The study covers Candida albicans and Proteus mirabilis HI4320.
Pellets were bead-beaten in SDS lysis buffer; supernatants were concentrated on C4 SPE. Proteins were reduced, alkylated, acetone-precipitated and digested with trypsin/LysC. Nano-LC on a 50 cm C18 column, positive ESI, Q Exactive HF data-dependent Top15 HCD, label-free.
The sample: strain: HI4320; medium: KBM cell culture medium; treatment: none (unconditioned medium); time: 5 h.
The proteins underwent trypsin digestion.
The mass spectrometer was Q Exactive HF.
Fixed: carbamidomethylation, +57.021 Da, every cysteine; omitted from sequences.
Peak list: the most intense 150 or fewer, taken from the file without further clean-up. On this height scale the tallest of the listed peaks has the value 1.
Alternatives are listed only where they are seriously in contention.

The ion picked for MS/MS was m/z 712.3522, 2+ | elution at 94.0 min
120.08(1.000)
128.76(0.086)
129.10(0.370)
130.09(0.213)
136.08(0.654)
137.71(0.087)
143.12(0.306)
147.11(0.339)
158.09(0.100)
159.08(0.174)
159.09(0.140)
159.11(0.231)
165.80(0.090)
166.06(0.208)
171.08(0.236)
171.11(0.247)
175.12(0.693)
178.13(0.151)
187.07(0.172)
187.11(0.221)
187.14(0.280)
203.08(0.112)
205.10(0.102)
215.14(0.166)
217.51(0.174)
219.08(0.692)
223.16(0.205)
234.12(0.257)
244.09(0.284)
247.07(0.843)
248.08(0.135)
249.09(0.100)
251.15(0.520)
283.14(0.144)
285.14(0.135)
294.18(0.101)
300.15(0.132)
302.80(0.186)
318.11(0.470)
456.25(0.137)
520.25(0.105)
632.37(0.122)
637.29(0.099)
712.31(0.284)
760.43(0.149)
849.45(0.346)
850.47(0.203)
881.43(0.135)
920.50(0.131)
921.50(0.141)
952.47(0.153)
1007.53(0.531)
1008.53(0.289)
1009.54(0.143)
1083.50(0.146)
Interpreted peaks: 175.12 [y1 +R] | 849.45 [y8] | 920.50 [y9 +A] | 1007.53 [y10 +S] | 247.07 [b2 +DM] | 318.11 [b3 +A] | 158.09 [y1-NH3] | 219.08 [a2] | 120.08 [imm F] | 248.08 [b2 M+1] | 921.50 [y9 M+1] | 1008.53 [y10 M+1]
Shortlist:
1) DMAVSAGGFTQALR (good)
Modified residues: none; Elemental formula: C60H98N18O20S; Cleavages seen: 6 of 13; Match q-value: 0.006; From protein: Hydrogenase-4 component B (hyfB, B4EXC6); Residues: 574-587; Taxon: Proteus mirabilis; Residues the ladder does not order: D1-M2, G7-L13